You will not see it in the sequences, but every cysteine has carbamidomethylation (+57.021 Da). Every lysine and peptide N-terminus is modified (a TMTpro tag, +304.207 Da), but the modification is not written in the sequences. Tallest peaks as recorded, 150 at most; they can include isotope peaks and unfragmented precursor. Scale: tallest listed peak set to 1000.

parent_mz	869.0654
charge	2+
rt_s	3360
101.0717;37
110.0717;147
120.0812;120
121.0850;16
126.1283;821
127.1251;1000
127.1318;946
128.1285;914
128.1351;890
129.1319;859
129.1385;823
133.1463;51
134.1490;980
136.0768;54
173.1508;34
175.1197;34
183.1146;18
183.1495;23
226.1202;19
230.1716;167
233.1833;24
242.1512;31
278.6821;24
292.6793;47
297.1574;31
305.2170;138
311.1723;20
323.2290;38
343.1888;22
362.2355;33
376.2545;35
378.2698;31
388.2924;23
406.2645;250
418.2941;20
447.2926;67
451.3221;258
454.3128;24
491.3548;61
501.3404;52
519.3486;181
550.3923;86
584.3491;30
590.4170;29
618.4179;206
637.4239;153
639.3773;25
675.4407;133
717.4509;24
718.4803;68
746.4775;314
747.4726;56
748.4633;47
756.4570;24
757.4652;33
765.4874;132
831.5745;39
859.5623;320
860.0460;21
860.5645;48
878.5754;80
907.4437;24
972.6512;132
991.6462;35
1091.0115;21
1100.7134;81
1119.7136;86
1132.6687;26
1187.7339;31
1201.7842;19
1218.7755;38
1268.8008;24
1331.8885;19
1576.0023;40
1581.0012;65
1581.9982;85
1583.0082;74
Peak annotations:
Imm-Q 101.0717
reporter 126.1283
reporter 127.1251
reporter 127.1318
reporter 128.1285
reporter 128.1351
reporter 129.1319
reporter 129.1385
reporter 133.1463
reporter 134.1490
int IQ 242.1512
cleaved tag 305.2170
a(1) 378.2698
b(1) 406.2645
y(1) 451.3221
a(2) 491.3548
b(2)-H2O 501.3404
b(2) 519.3486
y(2) 550.3923
a(3) 590.4170
b(3) 618.4179
y(3) 637.4239
b(4) 675.4407
a(5) 718.4803
b(5) 746.4775
y(4)-H2O 747.4726
y(4)-NH3 748.4633
y(4) 765.4874
b(6) 859.5623
b(6)+i 860.5645
y(5) 878.5754
b(7) 972.6512
y(6) 991.6462
b(8) 1100.7134
y(8) 1119.7136
b(9) 1187.7339
y(9) 1218.7755
b(10)-H2O 1268.8008
Peptide call: TIVGALIQSVK
Probability: 0.99
Lower-ranked matches: -
Molecular formula: C67[13C]14H143N15[15N]4O21 | Monoisotopic mass: 1736.1057 Da | Precursor mass error: +6.1 ppm | Share of listed intensity explained: 87% | Backbone bonds with an ion: 10 of 10

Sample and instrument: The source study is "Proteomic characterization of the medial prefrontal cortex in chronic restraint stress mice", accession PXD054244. Sample from Mus musculus. Sample conditions: material: medial prefrontal cortex. Enzyme used for proteolysis: trypsin. Acquired on Orbitrap Fusion Lumos.